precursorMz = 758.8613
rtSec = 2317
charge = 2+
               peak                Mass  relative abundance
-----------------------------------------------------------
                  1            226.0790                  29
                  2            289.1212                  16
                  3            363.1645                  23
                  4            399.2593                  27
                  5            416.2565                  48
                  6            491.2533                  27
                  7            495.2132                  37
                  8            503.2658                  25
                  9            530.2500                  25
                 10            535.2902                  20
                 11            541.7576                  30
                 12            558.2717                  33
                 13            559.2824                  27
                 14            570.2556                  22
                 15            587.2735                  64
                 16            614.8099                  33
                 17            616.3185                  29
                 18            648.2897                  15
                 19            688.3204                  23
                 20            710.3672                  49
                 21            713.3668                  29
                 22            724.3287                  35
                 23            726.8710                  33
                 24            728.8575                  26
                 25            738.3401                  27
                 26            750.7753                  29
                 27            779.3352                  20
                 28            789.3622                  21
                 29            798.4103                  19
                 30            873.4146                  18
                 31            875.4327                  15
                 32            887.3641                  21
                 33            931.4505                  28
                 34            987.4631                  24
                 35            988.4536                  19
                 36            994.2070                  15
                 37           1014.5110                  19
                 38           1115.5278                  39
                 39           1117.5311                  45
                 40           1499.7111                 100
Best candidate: NSSLQGGYFM[+15.9949]IGAR
Reliability: 0.99
Alternative assignments: none in contention
PTMs: oxidation on M10 | Elemental formula: C65H101N19O21S | Explained intensity: 34% | Bonds covered: 7 of 13 | Protein: Putative NADH dehydrogenase/NAD(P)H nitroreductase CCNA_00059 (CCNA_00059, B8GXF0) | Residues the ladder does not order: N1-S3, F9-M10, I11-R14
Matched peaks:
y(4) 416.2565
b(5) 530.2500
y(10)(2+) 558.2717
a(6) 559.2824
b(6)-NH3 570.2556
b(6) 587.2735
y(11)(2+) 614.8099
y(6) 710.3672
b(8)-H2O 789.3622
y(7) 873.4146
y(9) 987.4631
y(10) 1115.5278

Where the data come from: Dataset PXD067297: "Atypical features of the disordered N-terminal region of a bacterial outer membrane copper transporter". Sample organism: Caulobacter vibrioides NA1000. Sample details: strain: NA1000; medium: PYE. Enzymatic digestion was performed using trypsin. Acquired on timsTOF Pro.